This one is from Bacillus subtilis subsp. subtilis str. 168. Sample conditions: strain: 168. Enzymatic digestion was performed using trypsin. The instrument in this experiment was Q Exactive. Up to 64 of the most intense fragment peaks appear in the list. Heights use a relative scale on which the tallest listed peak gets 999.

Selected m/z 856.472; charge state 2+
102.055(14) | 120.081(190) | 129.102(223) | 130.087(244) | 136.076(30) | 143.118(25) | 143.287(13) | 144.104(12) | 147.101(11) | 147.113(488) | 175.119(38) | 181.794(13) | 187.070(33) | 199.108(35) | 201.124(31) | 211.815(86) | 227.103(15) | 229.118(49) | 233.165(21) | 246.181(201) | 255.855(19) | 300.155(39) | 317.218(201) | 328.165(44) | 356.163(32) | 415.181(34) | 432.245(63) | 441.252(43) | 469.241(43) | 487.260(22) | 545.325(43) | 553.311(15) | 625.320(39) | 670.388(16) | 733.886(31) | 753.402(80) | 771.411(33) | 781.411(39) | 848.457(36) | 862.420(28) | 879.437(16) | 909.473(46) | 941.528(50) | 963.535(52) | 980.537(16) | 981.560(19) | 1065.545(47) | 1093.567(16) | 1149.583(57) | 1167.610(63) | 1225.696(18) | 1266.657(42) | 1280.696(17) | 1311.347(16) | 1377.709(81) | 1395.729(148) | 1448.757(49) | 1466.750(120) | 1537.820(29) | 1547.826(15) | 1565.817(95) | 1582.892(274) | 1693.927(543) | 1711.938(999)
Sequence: EPFLQRPLGELDAVK
Probability correct: 99%
Monoisotopic mass: 1710.9305 Da
Bonds covered: 10 of 14
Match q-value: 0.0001
Precursor neutral mass: 1710.929 Da
Annotation: 147.113 -> y1 | 246.181 -> y2 | 317.218 -> y3 | 432.245 -> y4 | 545.325 -> y5 | 941.528 -> y9 | 1225.696 -> y11 | 1582.892 -> y14 | 227.103 -> b2 | 487.260 -> b4 | 771.411 -> b6 | 981.560 -> b8 | 1167.610 -> b10 | 1280.696 -> b11 | 1395.729 -> b12 | 1466.750 -> b13 | 733.886 -> b13^2 | 1565.817 -> b14 | 129.102 -> y1-H2O | 130.087 -> y1-NH3 | 356.163 -> b3-H2O | 469.241 -> b4-H2O | 753.402 -> b6-H2O | 963.535 -> b8-H2O | 1377.709 -> b12-H2O | 1448.757 -> b13-H2O | 1547.826 -> b14-H2O | 102.055 -> a1 | 199.108 -> a2 | 1711.938 -> p | 187.070 -> int GE | 201.124 -> int LD-CO | 229.118 -> int LD | 300.155 -> int LGE | 415.181 -> int GELD | 625.320 -> int PLGELD | 120.081 -> Imm-F